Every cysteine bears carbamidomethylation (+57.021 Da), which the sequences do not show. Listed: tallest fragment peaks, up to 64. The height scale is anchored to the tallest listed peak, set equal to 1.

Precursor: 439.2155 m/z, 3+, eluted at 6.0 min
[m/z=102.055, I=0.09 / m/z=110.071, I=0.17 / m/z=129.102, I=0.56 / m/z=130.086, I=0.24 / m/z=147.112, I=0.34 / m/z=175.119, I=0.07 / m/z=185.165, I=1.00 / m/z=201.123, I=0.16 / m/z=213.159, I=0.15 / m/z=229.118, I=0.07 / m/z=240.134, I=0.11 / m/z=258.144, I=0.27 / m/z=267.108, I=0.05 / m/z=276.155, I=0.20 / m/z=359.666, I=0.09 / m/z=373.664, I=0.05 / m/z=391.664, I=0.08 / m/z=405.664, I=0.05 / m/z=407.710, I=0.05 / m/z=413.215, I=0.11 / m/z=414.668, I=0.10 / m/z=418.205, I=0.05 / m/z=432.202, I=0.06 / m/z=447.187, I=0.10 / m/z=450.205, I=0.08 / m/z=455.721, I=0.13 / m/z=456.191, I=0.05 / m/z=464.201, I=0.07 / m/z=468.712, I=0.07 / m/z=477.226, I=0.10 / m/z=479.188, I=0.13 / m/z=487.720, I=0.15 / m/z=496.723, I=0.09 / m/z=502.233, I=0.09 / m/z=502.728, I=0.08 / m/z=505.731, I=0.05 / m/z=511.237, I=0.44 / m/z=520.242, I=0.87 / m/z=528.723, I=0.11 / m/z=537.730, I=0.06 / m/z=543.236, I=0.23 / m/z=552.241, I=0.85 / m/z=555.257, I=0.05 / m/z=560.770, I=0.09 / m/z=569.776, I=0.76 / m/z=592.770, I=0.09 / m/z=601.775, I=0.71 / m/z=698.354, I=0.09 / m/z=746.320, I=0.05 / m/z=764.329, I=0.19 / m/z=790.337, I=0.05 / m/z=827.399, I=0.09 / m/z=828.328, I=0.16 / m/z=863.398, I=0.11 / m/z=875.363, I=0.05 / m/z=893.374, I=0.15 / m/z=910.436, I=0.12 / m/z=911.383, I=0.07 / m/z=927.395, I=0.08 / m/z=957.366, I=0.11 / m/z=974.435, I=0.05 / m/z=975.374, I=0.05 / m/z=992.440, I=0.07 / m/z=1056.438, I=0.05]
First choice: LVEM(+15.99)EREHEK, 99%
Modifications: oxidation on M4; Elemental formula: C54H90N16O20S; Precursor error: +0.7 ppm; Explained intensity: 68%; Backbone bonds with an ion: 8 of 9; Taxon: Homo sapiens
Identified fragments:
imm E: 102.055
imm H: 110.071
y1-H2O: 129.102
y1-NH3: 130.086
y1: 147.112
a2: 185.165
int. VE-CO: 201.123
b2: 213.159
int. VE: 229.118
y2-H2O: 258.144
int. EH: 267.108
y2: 276.155
y3: 413.215
y7-CH4SO++: 455.721
y7++: 487.720
y8-CH4SO++: 520.242
y8-H2O++: 543.236
y8++: 552.241
y9-CH4SO++: 569.776
y9-H2O++: 592.770
y9++: 601.775
y5: 698.354
y6: 827.399
y7-CH4SO: 910.436
y7: 974.435

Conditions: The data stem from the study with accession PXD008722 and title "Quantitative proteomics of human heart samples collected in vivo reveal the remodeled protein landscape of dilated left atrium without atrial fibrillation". The specimen is from Homo sapiens. Deep label-free proteomics of cardiac biopsies taken during mitral valve surgery from patients with mitral valve regurgitation and dilated left atrium but no atrial fibrillation, comparing right atrium, left atrium and left ventricle. These runs cover only right atrial biopsies from three individuals, each pre-fractionated into 12 high-pH fractions. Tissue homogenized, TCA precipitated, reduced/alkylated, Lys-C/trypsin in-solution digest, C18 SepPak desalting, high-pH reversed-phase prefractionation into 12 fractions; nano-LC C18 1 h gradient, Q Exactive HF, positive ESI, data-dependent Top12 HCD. Experimental condition: material: right atrium biopsy; clinical group: mitral valve regurgitation; fraction: 11. The proteins were cleaved with trypsin. Tandem mass spectra were obtained by HCD.